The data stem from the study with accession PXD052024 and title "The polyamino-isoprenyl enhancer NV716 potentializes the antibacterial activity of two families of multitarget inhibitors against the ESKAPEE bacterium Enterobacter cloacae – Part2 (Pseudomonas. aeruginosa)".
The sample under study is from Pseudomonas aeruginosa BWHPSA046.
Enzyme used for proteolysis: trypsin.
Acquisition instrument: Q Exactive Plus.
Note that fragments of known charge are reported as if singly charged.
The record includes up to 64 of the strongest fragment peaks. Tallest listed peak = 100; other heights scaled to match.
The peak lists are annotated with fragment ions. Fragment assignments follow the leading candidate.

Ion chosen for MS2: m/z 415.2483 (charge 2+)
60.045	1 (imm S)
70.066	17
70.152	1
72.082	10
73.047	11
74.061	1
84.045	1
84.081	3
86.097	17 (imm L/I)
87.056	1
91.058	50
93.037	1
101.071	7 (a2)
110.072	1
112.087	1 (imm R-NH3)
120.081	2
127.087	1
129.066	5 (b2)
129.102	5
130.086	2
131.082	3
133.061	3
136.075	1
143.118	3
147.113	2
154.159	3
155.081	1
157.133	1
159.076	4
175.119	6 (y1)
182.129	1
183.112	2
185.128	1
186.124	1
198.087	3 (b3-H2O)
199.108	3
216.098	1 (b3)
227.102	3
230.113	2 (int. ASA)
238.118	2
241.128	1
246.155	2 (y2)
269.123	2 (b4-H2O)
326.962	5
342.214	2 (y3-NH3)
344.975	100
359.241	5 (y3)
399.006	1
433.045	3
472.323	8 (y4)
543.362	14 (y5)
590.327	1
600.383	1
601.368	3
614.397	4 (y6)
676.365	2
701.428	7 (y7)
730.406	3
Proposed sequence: GASAALLAR (near certain, 99%)
Chemical formula: C35H64N12O11 | Bond coverage: 7 of 8 | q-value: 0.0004 | Neutral mass: 828.482 Da | Order not fixed by the main ion series: G1-A2